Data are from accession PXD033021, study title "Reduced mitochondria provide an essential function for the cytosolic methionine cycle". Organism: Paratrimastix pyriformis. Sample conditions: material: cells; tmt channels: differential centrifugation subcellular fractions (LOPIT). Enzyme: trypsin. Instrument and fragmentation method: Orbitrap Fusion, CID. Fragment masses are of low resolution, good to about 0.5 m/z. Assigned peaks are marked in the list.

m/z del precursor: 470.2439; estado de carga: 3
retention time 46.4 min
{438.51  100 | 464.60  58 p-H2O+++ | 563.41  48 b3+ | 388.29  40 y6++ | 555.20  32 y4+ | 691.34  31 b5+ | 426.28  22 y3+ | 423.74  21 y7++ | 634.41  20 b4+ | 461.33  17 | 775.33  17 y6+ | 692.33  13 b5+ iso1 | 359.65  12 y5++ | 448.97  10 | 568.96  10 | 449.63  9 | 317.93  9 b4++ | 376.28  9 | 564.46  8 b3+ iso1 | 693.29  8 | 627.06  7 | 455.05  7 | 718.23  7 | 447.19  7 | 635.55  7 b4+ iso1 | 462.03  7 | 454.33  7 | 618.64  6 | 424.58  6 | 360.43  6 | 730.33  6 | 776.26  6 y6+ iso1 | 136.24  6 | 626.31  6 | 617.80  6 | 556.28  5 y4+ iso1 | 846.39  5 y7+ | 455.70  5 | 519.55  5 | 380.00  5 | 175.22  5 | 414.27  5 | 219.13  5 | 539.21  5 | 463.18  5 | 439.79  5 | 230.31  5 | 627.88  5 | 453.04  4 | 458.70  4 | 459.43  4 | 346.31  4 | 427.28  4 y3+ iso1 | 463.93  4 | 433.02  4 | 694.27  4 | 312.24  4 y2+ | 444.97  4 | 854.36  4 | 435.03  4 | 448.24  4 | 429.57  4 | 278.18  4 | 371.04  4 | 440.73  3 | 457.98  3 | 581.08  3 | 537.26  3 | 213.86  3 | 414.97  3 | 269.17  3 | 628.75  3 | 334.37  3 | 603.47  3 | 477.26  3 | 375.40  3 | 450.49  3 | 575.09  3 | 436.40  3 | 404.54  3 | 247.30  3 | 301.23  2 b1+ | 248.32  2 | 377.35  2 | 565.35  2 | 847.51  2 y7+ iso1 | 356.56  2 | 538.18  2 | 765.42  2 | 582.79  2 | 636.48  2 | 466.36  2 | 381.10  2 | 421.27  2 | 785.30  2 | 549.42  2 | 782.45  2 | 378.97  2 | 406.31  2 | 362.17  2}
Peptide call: [TMT6plex]-AYVAGYENHR
Chance of being right: 99%
PTMs: a TMT 6/10/11-plex tag on the N-terminus
Chemical formula: C60[13C]4H94N17[15N]O18
Precursor error: +0.0 ppm
Cleavages seen: 7 of 9
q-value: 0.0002
Protein match: Tandem-95 repeat protein (PAPYR_5670, A0ABQ8UGV0)
Neutral mass: 1407.710 Da
Order not shown by the fragments: Y2-V3, H9-R10